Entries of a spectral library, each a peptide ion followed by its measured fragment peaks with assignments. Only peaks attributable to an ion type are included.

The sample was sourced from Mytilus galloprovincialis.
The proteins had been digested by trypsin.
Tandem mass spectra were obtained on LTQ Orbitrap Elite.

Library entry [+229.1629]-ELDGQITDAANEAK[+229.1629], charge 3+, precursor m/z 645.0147
230.171 16 tag ion
376.275 28 y1+
447.312 28 y2+
587.325 16 b3+
690.400 14 y4+
744.409 25 y5-NH3+
772.403 100 b5+
885.481 11 b6+
1101.563 9 b8+
Match probability: 99%

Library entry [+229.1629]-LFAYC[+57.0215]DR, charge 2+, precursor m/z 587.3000
112.087 6 immonium R-NH3
120.080 16 immonium F
133.043 10 immonium C(cam)
136.076 28 immonium Y
158.092 7 y1-NH3+
175.119 50 y1+
230.170 100 tag ion
273.119 5 y2-NH3+
315.259 18 a1+
343.253 24 b1+
433.149 15 y3-NH3+
439.127 4 int(YC[+57.0215]D)
490.322 23 b2+
533.364 7 a3+
561.359 29 b3+
596.212 9 y4-NH3+
667.250 5 y5-NH3+
684.278 13 y5+
696.424 6 a4+
724.421 10 b4+
831.345 16 y6+
Match probability: 98%

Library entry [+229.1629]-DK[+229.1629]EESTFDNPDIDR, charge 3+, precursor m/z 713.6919
120.081 17 immonium F
175.119 98 y1+
273.120 11 y2-NH3+
345.197 21 b1+
403.230 58 y3+
615.311 31 y5+
729.353 100 y6+
844.380 16 y7+
991.450 33 y8+
1092.494 14 y9+
1179.516 26 y10+
Match probability: 99%

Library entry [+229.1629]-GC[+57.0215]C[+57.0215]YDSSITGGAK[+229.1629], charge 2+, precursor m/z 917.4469
230.171 93 tag ion
287.193 15 b1+
376.276 31 y1+
419.229 17 a2+
447.222 24 b2+
447.315 8 y2+
504.336 15 y3+
561.356 29 y4+
579.259 21 a3+
607.252 19 b3+
662.404 52 y5+
742.323 17 a4+
770.316 10 b4+
775.489 13 y6+
862.517 19 y7+
885.342 100 b5+
931.540 6 y8-H2O+
949.551 47 y8+
972.376 34 b6+
1031.415 22 a7+
1041.397 11 b7-H2O+
1059.407 92 b7+
1064.573 17 y9+
1144.499 26 a8+
1172.489 34 b8+
1227.638 12 y10+
1255.526 13 b9-H2O+
1273.535 19 b9+
1387.567 15 b11+
1458.613 11 b12+
Match probability: 99%